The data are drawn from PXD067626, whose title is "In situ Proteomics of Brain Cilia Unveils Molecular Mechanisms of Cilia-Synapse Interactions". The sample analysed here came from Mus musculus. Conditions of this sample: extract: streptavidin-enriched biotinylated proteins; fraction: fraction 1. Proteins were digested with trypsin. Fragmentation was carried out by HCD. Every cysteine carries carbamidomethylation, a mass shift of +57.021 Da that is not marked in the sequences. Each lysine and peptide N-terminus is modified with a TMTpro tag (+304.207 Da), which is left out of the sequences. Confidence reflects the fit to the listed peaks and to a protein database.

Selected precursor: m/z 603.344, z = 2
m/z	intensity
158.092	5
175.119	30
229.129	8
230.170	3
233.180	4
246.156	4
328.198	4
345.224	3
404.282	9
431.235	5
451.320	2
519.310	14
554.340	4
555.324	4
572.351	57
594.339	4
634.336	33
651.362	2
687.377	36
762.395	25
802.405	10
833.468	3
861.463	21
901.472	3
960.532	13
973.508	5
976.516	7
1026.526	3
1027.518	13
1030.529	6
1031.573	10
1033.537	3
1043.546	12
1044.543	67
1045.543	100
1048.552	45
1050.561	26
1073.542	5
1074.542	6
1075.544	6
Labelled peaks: [(175.12, "y_1 +R"), (246.16, "y_2 +A"), (345.22, "y_3 +V"), (572.35, "y_5 +QV"), (687.38, "y_6 +D"), (802.41, "y_7 +D"), (404.28, "b_1 +V"), (519.31, "b_2 +D"), (634.34, "b_3 +D"), (762.40, "b_4 +Q"), (861.46, "b_5 +V"), (960.53, "b_6 +V"), (1031.57, "b_7 +A"), (158.09, "y_1-NH3"), (229.13, "y_2-NH3"), (328.20, "y_3-NH3"), (555.32, "y_5-NH3"), (833.47, "a_5"), (594.34, "prec-H2O++")]
Plausible peptides:
1. VDDQVVAR 0.99
Modified residues: only the fixed ones
Chemical formula: C45[13C]7H89N13[15N]2O17
From protein: RasGAP-activating-like protein 1 (Rasal1, Q9Z268)
Residues: 34-41
Taxon: Mus musculus
Neutral mass: 1204.673 Da
Order taken from the database: none